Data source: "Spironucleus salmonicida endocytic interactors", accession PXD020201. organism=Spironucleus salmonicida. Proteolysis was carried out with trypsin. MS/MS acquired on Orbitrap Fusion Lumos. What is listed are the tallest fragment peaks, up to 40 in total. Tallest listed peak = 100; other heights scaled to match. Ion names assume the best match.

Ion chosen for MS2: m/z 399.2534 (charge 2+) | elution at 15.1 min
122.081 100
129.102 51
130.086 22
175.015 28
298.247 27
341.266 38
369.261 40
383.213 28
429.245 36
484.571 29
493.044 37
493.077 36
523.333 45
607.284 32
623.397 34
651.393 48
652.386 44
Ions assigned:
129.102,y(1)-H2O
130.086,y(1)-NH3
341.266,a(3)
369.261,b(3)
429.245,y(4)
523.333,b(5)
623.397,a(6)
651.393,b(6)
Peptide call: RLVPGQK (0.95)
Chemical formula: C35H64N12O9; Cleavages seen: 3 of 6; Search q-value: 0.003; Organism: Spironucleus salmonicida; Neutral mass: 796.492 Da; Residues whose order the peaks leave open: R1-V3, P4-G5